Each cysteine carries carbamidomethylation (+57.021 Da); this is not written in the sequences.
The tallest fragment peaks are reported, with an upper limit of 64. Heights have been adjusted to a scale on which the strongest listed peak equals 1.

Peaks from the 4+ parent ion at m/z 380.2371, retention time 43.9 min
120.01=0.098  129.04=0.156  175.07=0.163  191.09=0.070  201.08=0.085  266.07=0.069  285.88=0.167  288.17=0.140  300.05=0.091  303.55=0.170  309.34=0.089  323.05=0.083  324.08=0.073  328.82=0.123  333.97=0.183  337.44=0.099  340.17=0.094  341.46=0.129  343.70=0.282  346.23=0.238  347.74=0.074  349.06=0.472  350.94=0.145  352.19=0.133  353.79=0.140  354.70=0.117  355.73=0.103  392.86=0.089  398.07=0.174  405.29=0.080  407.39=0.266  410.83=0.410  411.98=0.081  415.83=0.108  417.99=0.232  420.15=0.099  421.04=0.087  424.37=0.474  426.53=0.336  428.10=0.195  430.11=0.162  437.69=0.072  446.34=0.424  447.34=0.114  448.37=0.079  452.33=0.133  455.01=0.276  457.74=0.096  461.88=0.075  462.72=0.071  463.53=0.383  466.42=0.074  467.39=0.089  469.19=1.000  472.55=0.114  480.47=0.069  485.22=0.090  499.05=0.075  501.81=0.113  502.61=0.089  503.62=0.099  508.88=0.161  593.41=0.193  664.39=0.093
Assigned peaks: y1 at 175.07, y2 at 288.17, y4 at 446.34, y5 at 593.41, y6 at 664.39, y11+++ at 426.53, y12+++ at 469.19, b8++ at 463.53, b7++ or y4-H2O at 428.10, immonium F at 120.01, y4 isotope at 447.34
Leading candidate: LKRTVQKAFASLR
Certainty: secure
Theoretical neutral mass: 1516.9202 Da | Precursor mass error: -0.6 ppm | Matched intensity: 30% | Backbone bonds with an ion: 7 of 12 | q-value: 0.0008 | Protein's organism: Schizosaccharomyces pombe

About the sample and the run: Derived from Schizosaccharomyces pombe OY26. Sample details: strain: oy26; material: whole cell lysate; extract: in-gel digest with AspN. Protease for the digest: Asp-N. Tandem mass spectra were obtained on LTQ Orbitrap Elite by means of CID fragmentation. Fragment masses are of low resolution, good to about 0.5 m/z.